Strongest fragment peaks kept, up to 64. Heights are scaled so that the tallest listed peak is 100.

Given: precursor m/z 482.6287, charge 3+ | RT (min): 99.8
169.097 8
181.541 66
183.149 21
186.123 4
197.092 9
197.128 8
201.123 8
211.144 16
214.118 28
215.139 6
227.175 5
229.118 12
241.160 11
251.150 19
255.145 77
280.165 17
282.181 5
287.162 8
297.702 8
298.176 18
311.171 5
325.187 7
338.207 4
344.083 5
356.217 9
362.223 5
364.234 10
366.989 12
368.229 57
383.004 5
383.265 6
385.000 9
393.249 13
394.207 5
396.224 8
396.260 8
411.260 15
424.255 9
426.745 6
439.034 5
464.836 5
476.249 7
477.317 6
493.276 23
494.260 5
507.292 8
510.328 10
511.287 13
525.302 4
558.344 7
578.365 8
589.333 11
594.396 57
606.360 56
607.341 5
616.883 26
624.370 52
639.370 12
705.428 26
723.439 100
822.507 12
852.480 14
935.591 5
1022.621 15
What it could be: {"VNPLSLVEIILHV": "firm, 99%"}
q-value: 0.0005; Protein: 26S proteasome non-ATPase regulatory subunit 13 (PSMD13, Q9UNM6); Taxon: Homo sapiens; Observed mass: 1444.864 Da
Peak identities:
255.145  y(2)
368.229  y(3)
241.160  y(4) 2+
594.396  y(5)
297.702  y(5) 2+
362.223  y(6) 2+
822.507  y(7)
935.591  y(8)
1022.621  y(9)
616.883  y(11) 2+
214.118  b(2)
311.171  b(3)
424.255  b(4)
511.287  b(5)
624.370  b(6)
723.439  b(7)
852.480  b(8)
197.092  b(2)-NH3
493.276  b(5)-H2O
494.260  b(5)-NH3
606.360  b(6)-H2O
607.341  b(6)-NH3
705.428  b(7)-H2O
186.123  a(2)
396.260  a(4)
183.149  int(PL-CO)
201.123  int(LS)
211.144  int(PL)
227.175  int(II)
229.118  int(VE)
251.150  int(LH)
280.165  int(PLS-H2O)
298.176  int(PLS)
325.187  int(NPL)
338.207  int(EII-H2O)
356.217  int(EII)
364.234  int(ILH)
411.260  int(PLSL)
477.317  int(IILH)
510.328  int(PLSLV)
639.370  int(PLSLVE)

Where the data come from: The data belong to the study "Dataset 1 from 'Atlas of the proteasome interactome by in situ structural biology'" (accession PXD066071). Taxon: Homo sapiens. Proteins were subjected to digestion with trypsin. Measurements were performed with Orbitrap Eclipse as the instrument.